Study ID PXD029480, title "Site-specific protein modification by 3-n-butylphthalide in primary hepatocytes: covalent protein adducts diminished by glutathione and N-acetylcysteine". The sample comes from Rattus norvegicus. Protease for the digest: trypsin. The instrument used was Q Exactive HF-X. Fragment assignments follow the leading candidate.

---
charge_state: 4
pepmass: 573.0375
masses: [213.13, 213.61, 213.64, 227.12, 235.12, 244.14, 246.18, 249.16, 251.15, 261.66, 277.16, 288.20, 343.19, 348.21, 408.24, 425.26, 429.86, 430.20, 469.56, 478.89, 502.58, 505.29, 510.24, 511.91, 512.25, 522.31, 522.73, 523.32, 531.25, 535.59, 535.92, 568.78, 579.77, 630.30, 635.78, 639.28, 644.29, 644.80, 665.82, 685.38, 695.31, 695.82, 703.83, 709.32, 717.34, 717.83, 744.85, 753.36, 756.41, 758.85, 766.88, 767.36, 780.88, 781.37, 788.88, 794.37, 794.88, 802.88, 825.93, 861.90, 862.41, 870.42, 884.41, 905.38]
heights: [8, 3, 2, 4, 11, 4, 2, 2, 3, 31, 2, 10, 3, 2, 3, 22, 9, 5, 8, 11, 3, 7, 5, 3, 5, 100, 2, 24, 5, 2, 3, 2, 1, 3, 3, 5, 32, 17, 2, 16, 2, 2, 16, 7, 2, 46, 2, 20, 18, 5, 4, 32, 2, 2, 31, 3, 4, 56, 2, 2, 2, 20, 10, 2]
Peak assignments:
mz,ion
522.31,y4
802.88,b13++
717.83,b11++
644.29,b10++
767.36,b12++
261.66,y4++
425.26,y3
756.41,y6
685.38,y5
235.12,int PH
478.89,b11+++
288.20,y2
884.41,b14++
429.86,b10+++
505.29,y4-NH3
709.32,b11-NH3++
639.28,b5
512.25,y16++++
758.85,b12-NH3++
510.24,b4
531.25,b8++
244.14,b2
511.91,b12+++
635.78,b10-NH3++
251.15,int HL
794.37,b13-NH3++
343.19,y5++
535.92,b13+++ 13C
408.24,y3-NH3
535.59,b13+++
522.73,b8-NH3++
905.38,b7
825.93,y13++
568.78,precursor-NH3++++
579.77,b9++
Candidate: SRHEEHERPEFVAYPHLR [confident, 99%]
Molecular formula: C101H149N33O29 | Bond coverage: 13 of 17 | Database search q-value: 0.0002 | Taxon: Rattus norvegicus | Observed mass: 2288.121 Da | Order not fixed by the main ion series: S1-R2, H3-E4, H6-E7, L17-R18